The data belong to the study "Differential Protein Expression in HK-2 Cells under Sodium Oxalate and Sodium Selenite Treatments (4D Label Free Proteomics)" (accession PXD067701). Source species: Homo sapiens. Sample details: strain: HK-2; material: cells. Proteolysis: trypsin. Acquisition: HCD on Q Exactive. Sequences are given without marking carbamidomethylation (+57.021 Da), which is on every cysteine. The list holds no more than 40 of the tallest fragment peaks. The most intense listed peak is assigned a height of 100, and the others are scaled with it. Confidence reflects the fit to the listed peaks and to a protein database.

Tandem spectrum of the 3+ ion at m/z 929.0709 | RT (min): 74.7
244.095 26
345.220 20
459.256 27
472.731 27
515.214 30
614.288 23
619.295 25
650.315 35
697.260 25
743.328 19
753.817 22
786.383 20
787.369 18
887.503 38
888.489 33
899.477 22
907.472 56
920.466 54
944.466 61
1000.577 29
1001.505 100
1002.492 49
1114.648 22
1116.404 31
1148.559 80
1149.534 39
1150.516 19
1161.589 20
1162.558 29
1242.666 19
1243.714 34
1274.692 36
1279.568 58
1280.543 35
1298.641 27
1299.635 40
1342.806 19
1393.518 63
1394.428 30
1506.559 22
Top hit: DQTDMHGDSEYNIMFGPDICGPGTK 0.90
Formula: C116H173N31O43S3
Theoretical neutral mass: 2784.1466 Da
Precursor error: +15.9 ppm
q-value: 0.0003
Organism: Homo sapiens
Neutral mass: 2784.191 Da
Fragment matches:
244.095 b2
459.256 y5
472.731 y9(2+)
619.295 y6
697.260 b12(2+)
753.817 b13(2+)
944.466 y9
1116.404 b10
1148.559 y11
1279.568 y12
1393.518 b12
1506.559 b13